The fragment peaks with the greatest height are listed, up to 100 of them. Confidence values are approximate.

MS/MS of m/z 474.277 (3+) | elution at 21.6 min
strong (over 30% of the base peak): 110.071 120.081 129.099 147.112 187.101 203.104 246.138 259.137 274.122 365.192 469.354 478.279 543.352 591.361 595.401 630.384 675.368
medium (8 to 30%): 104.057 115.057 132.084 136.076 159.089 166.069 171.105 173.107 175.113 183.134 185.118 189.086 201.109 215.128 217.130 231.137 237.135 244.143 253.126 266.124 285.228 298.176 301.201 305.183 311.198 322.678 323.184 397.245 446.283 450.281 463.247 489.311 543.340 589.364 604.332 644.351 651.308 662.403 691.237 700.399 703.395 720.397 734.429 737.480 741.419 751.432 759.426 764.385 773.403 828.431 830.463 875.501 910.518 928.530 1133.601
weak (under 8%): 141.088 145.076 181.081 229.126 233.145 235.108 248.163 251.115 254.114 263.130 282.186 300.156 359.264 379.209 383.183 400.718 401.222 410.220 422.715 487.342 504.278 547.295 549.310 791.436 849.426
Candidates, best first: {"VHQLLAESPSLVK": "99%"}
Mods: none; Calculated mass: 1419.8086 Da; Explained intensity: 26%; Cleavages seen: 9 of 12; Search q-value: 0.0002; Residues whose order the peaks leave open: V1-H2, P9-S10, L11-V12
Explained peaks:
m/z 110.071: H immonium
m/z 147.112: y1
m/z 237.135: b2
m/z 298.176: internal PSL
m/z 323.184: b6-NH3^2+
m/z 359.264: y3
m/z 365.192: b3
m/z 379.209: internal HQL
m/z 397.245: internal PSLV
m/z 450.281: a4
m/z 478.279: b4
m/z 543.352: y5
m/z 591.361: b5
m/z 630.384: y6
m/z 662.403: b6
m/z 741.419: y7-H2O
m/z 759.426: y7
m/z 791.436: b7
m/z 830.463: y8

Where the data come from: Enzymatic digestion was performed using trypsin.